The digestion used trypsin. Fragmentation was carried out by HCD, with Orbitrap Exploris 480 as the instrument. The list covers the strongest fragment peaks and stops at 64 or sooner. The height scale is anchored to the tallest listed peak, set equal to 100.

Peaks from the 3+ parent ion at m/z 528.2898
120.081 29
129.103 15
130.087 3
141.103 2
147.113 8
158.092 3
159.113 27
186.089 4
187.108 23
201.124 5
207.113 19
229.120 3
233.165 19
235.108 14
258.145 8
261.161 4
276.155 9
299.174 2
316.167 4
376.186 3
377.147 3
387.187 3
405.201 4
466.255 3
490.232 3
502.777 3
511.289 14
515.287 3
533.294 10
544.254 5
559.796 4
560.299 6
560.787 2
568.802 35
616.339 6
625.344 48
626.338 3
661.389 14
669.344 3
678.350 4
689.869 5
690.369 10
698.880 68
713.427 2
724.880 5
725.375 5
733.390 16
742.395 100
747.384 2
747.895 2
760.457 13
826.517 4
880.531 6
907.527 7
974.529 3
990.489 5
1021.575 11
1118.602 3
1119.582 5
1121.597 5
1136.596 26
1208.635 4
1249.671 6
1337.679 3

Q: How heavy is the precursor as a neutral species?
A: 1581.848 Da, found by subtracting 1.00728 from the m/z and multiplying the difference by 3.

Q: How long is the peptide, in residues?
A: 13 residues in total.

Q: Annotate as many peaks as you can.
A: immonium F = 120.081 | y_1-H2O = 129.103 | y_1-NH3 = 130.087 | y_1 = 147.113 | a_2 = 159.113 | b_2 = 187.108 | int. ID-CO = 201.124 | int. SF-CO = 207.113 | int. ID = 229.120 | int. FI-CO = 233.165 | int. SF = 235.108 | y_2-H2O = 258.145 | int. FI = 261.161 | y_2 = 276.155 | b_3-H2O = 316.167 | int. FID = 376.186 | int. DNF = 377.147 | y_3-H2O = 387.187 | y_3 = 405.201 | y_11+++ = 466.255 | int. FIDN = 490.232 | y_8-NH3++ = 502.777 | y_8++ = 511.289 | y_4-H2O = 515.287 | y_4 = 533.294 | y_9-H2O++ = 559.796 | y_9++ = 568.802 | y_10-H2O++ = 616.339 | y_10++ = 625.344 | y_5 = 661.389 | y_11-H2O++ = 689.869 | y_11-NH3++ = 690.369 | y_11++ = 698.880 | y_12-H2O++ = 733.390 | y_12++ = 742.395 | y_6 = 760.457 | y_7 = 907.527 | y_8 = 1021.575 | y_9 = 1136.596 | y_10 = 1249.671

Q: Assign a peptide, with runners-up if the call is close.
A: VSFIDNFVKKEEK (0.99)